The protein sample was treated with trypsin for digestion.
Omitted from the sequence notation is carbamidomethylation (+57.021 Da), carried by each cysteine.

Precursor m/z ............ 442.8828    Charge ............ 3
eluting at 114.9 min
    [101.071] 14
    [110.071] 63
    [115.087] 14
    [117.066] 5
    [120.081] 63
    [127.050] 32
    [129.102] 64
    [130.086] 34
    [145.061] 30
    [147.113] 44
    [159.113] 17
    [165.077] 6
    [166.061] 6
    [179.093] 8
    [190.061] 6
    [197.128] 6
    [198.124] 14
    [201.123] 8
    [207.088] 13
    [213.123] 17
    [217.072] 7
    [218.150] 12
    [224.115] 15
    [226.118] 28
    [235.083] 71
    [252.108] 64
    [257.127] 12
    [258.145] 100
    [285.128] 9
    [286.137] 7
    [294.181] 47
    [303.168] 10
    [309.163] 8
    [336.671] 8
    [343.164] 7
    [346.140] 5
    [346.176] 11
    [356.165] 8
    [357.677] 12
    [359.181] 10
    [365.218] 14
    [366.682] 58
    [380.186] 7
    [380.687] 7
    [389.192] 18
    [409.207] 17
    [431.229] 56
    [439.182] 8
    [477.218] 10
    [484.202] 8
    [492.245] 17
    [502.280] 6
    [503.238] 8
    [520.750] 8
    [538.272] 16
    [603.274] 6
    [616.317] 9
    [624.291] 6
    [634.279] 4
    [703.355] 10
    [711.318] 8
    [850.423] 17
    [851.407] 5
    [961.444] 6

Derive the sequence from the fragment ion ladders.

The precursor's neutral mass is 1325.627 Da, given m/z 442.8828 and charge 3+.

y series read C-terminus first; origin at water plus a proton (19.018):
y1 147.113: +128.095 = K
y2 218.150: +71.037 = A
y3 365.218: +147.068 = F
y4 502.280: +137.062 = H
y5 616.317: +114.037 = N
y6 703.355: +87.038 = S
y7 850.423: +147.068 = F
End of the y ladder to MH+: 476.21 = a stretch that the mass alone does not identify

Here is the b series, read from the N-terminus and starting from a proton (1.007):
b2 252.108: +251.101 = perhaps H + N (order unknown)
b4 477.218: +225.110 = perhaps P + Q (order unknown)
b5 624.291: +147.073 = F
b6 711.318: +87.027 = S

The steps fix <251.101><225.110>FSNHFAK, where a mass stands for residues that they leave open.

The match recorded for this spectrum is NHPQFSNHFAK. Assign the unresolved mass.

251.101: NH, 251.102 by calculation
225.110: PQ, 225.111 by calculation
Its calculated mass is 1325.627 Da, and the precursor gives 1325.627.

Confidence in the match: 0.99
Annotated peaks:
147.11 y1
218.15 y2
365.22 y3
502.28 y4
616.32 y5
703.36 y6
850.42 y7
538.27 y9++
359.18 y9+++
252.11 b2
477.22 b4
624.29 b5
711.32 b6
356.17 b6++
129.10 y1-H2O
130.09 y1-NH3
201.12 y2-NH3
961.44 y8-NH3
235.08 b2-NH3
224.12 a2
101.07 immonium Q
110.07 immonium H
120.08 immonium F